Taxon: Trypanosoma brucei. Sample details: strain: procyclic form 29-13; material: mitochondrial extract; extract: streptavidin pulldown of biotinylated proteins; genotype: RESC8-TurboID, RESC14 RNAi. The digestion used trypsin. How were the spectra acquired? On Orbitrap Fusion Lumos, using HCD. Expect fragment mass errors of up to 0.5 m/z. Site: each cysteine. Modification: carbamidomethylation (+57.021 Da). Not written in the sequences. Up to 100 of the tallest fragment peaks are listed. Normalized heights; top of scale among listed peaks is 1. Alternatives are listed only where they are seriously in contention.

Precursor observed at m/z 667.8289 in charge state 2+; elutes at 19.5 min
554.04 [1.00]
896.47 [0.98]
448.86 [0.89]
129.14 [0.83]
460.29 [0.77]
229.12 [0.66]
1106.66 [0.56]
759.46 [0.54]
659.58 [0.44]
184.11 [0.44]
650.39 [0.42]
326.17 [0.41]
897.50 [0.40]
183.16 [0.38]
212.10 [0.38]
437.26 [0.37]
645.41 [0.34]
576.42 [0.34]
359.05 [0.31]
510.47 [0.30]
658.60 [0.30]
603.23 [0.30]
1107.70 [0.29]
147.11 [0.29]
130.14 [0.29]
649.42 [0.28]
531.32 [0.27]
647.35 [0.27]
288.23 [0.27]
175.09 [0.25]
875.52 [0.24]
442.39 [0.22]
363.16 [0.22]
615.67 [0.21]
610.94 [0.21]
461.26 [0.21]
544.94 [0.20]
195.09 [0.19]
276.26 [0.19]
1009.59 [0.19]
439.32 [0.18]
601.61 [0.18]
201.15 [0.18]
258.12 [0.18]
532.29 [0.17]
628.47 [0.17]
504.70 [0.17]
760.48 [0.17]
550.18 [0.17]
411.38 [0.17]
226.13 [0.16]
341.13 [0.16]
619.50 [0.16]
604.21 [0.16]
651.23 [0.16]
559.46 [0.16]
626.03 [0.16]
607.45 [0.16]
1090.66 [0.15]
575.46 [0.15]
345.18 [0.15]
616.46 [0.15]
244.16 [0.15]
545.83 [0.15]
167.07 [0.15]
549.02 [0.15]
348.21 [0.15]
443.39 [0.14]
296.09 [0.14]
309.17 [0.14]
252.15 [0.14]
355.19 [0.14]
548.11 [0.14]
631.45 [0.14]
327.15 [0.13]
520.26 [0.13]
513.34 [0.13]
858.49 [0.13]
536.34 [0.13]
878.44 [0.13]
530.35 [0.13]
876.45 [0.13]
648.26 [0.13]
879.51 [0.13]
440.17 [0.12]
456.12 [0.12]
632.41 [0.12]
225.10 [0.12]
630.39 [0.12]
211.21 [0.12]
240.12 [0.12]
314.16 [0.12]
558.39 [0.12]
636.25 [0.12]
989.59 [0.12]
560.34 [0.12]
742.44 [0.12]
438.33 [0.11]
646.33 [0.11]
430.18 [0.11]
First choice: NNPIHNNAPSEK
Probability: 0.99
Formula: C55H87N19O20; Calculated mass: 1333.6375 Da; Precursor error: +4.3 ppm; Matched intensity: 51%; Source protein: Dynein axonemal light chain 1 (Tb11.02.3390, Q385K0); Residues: 166-177; Species: Trypanosoma brucei; Measured neutral mass: 1333.643 Da; Residues the ladder does not order: none
Peak assignments: y1-H2O = 129.14, y1 = 147.11, a2 = 201.15, b2-H2O = 211.21, b2-NH3 = 212.10, b2 = 229.12, y2 = 276.26, b3-NH3 = 309.17, b3 = 326.17, y3-H2O = 345.18, y3 = 363.16, a4 = 411.38, b4 = 439.32, y8^2 = 448.86, y4 = 460.29, y4+i = 461.26, y5-H2O = 513.34, y5 = 531.32, y10^2 = 554.04, b5-H2O = 558.39, b5 = 576.42, y11^2 = 610.94, y6 = 645.41, y6+i = 646.33, parent-H2O^2 = 658.60, y7 = 759.46, y7+i = 760.48, b8 = 875.52, b8+i = 876.45, y8-H2O = 878.44, y8 = 896.47, y8+i = 897.50, y9 = 1009.59, y10 = 1106.66, y10+i = 1107.70